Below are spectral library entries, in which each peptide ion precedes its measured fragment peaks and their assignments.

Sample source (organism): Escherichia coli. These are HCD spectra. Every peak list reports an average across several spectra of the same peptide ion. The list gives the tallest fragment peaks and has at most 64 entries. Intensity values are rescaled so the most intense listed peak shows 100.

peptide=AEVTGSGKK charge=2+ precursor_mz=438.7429
101.071 : 11, 102.055 : 19 imm E, 104.053 : 5, 110.071 : 6, 126.055 : 5,
129.102 : 85 y1-H2O, 130.086 : 43 y1-NH3, 136.076 : 14, 147.113 : 100 y1, 155.081 : 14,
171.076 : 8, 173.092 : 72 a2, 173.127 : 6 int. VT-CO, 175.119 : 7, 180.122 : 6,
181.096 : 7, 186.124 : 8 int. GK, 199.071 : 6, 201.087 : 92 b2, 201.119 : 12 int. VT,
218.150 : 12, 240.134 : 9 int. VTG-H2O, 244.092 : 4, 246.123 : 5, 246.155 : 10,
247.107 : 8, 257.160 : 7, 258.144 : 15 int. VTG, 265.118 : 27, 275.171 : 5,
276.154 : 9, 289.188 : 10, 292.128 : 12, 293.110 : 10, 300.155 : 9 b3,
301.638 : 7, 310.177 : 17, 338.702 : 9 y7++, 378.209 : 6, 394.219 : 12 y8-H2O++,
403.173 : 7, 417.244 : 7, 420.225 : 18, 421.207 : 94, 422.203 : 8,
430.208 : 16, 474.207 : 10, 476.282 : 29 y5, 491.238 : 8, 528.274 : 8,
574.275 : 7, 577.329 : 74 y6, 602.270 : 29, 658.388 : 5 y7-H2O, 660.247 : 5,
676.398 : 78 y7, 678.314 : 6, 702.335 : 8, 703.323 : 6, 730.328 : 15,
731.312 : 11, 747.356 : 5, 748.371 : 12, 805.438 : 6 y8
ID confidence: 0.99

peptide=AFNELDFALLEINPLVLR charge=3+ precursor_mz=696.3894
159.113 : 29, 169.134 : 13, 175.119 : 19 y1, 183.150 : 28, 187.108 : 12,
191.118 : 19 a2, 197.129 : 13, 199.108 : 8, 199.181 : 10, 200.139 : 10,
201.124 : 17, 211.108 : 9, 211.144 : 33, 215.139 : 40, 217.135 : 14,
219.113 : 12 b2, 226.119 : 11, 227.103 : 17, 228.134 : 11, 229.118 : 9,
229.155 : 50, 230.114 : 18, 244.094 : 9, 244.129 : 36, 245.112 : 100,
251.198 : 24, 254.150 : 12, 268.163 : 9, 288.203 : 8 y2, 299.208 : 13 y5++,
308.197 : 9, 326.208 : 13, 330.203 : 32, 334.141 : 8 int. DFA, 337.224 : 8,
339.204 : 8, 342.181 : 18, 344.182 : 15, 360.193 : 8, 387.272 : 10 y3,
455.267 : 18, 472.290 : 10, 486.271 : 8, 538.229 : 14, 540.339 : 15,
583.328 : 44, 597.410 : 65 y5, 620.342 : 14, 638.353 : 19, 711.452 : 54 y6,
722.421 : 11, 768.334 : 9, 782.332 : 9, 824.537 : 42 y7, 827.429 : 20,
834.476 : 18, 852.481 : 10, 866.466 : 8, 908.416 : 16 b8, 933.540 : 16,
953.579 : 44 y8, 1021.495 : 13 b9, 1032.608 : 16, 1066.663 : 23 y9
ID confidence: 0.99

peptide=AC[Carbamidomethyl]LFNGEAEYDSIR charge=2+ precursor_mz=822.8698
120.081 : 23 imm F, 129.102 : 26, 156.069 : 21, 164.824 : 20, 175.119 : 25 y1,
215.048 : 41, 222.738 : 30, 232.076 : 100 b2, 254.149 : 36, 345.159 : 38 b3,
375.235 : 30 y3, 490.267 : 22 y4, 510.355 : 26, 610.629 : 24, 653.325 : 28 y5,
813.945 : 23, 853.411 : 53 y7, 858.425 : 26, 900.767 : 23, 1039.473 : 50 y9,
1153.504 : 43 y10, 1300.582 : 48 y11, 1320.399 : 25
ID confidence: 0.99

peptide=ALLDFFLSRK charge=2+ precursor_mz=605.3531
84.045 : 3, 84.081 : 8 imm K-NH3, 86.097 : 100 imm L/I, 101.071 : 2, 102.055 : 3,
104.053 : 3, 110.072 : 6, 120.081 : 29 imm F, 129.102 : 10 y1-H2O, 130.086 : 3 y1-NH3,
136.076 : 10, 143.118 : 2, 147.113 : 6 y1, 157.134 : 76 a2, 159.092 : 3,
169.134 : 3, 173.128 : 2 int. LS-CO, 175.119 : 4, 183.113 : 2 int. LS-H2O, 183.149 : 2,
185.128 : 73 b2, 185.164 : 3, 191.118 : 4, 197.128 : 2, 199.180 : 6 int. LL-CO,
200.139 : 3, 201.123 : 6 int. LS, 211.145 : 2, 215.139 : 6, 217.136 : 8,
219.113 : 2, 227.176 : 2 int. LL, 228.134 : 5, 229.118 : 8 int. LD, 233.165 : 2,
235.107 : 3, 245.130 : 4, 253.191 : 3, 267.150 : 2, 287.175 : 2,
298.212 : 6 b3, 303.214 : 3 y2, 342.202 : 4 int. LLD, 375.236 : 3, 376.187 : 4 int. LDF,
390.246 : 10 y3, 399.238 : 5 y6++, 413.240 : 7 b4, 447.223 : 3, 456.750 : 4 y7++,
503.330 : 15 y4, 513.293 : 10 y8++, 522.305 : 3, 569.836 : 3 y9++, 650.398 : 22 y5,
667.344 : 2, 669.371 : 4, 784.399 : 6, 797.466 : 27 y6, 894.479 : 2 y7-H2O,
895.469 : 3 y7-NH3, 897.481 : 4, 912.493 : 39 y7, 1025.577 : 25 y8
ID confidence: 0.99